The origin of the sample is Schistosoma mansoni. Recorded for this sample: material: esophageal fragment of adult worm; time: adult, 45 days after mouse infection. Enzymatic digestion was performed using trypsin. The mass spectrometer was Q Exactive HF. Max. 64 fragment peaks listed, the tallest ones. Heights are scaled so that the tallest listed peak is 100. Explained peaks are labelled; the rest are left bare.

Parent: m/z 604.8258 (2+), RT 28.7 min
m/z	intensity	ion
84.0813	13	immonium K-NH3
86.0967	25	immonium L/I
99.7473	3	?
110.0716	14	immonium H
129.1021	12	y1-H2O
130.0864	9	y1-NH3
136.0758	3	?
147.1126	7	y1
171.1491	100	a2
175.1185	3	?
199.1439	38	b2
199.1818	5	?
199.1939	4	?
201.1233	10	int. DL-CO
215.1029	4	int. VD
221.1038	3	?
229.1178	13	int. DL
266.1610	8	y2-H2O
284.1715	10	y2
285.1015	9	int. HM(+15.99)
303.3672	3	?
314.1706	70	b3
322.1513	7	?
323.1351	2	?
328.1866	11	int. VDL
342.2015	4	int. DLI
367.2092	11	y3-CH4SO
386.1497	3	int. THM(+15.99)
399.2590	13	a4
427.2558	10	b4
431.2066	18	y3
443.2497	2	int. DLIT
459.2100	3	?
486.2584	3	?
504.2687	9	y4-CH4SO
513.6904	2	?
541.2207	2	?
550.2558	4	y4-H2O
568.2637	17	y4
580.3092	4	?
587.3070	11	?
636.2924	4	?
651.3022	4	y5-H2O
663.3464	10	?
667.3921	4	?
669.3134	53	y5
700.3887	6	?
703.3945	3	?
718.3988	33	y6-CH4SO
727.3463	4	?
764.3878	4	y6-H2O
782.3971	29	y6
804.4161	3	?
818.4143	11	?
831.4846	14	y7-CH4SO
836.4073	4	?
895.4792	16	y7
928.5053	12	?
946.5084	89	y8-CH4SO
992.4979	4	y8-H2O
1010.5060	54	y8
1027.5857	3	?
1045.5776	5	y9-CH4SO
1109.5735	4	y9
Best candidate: VVDLITHM(+15.99)HK (near certain, 99%)
Modified residues: oxidation on M8
Elemental formula: C53H89N15O15S
Monoisotopic mass: 1207.6383 Da
Mass error: -1.1 ppm
Explained intensity: 86%
Cleavages seen: 9 of 9
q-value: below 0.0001
Organism: Schistosoma mansoni
Observed mass: 1207.637 Da
Order not fixed by the main ion series: none